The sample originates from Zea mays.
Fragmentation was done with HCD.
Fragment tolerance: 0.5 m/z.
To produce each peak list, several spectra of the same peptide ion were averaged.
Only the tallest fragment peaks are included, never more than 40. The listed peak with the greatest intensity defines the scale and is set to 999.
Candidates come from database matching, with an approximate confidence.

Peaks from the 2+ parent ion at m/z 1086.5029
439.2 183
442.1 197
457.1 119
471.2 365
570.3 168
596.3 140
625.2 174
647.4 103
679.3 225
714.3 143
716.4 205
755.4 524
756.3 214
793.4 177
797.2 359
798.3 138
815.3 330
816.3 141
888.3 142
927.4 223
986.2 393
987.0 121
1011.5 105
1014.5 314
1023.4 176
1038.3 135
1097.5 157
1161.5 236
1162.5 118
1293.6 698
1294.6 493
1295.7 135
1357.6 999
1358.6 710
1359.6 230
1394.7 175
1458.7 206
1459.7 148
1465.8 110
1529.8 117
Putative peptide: GGSPSAGEATPVM[+15.9949]SGDGGAVAGPAR (confidence 90%)
Formula: C87H142N28O35S
Matched intensity: 66%
Fragment assignments:
- b6-H2O, 439.2
- b6, 457.1
- y5, 471.2
- y6, 570.3
- b8-H2O, 625.2
- y15^2+, 679.3
- b9, 714.3
- y9, 755.4
- y9 M+1, 756.3
- b10-H2O, 797.2
- b10-H2O M+1, 798.3
- b10, 815.3
- b10 M+1, 816.3
- y11, 927.4
- y22^2+, 986.2
- b12, 1011.5
- y12, 1014.5
- y13, 1161.5
- y13 M+1, 1162.5
- y15, 1357.6
- y15 M+1, 1358.6
- y16, 1458.7
- y16 M+1, 1459.7
- y17, 1529.8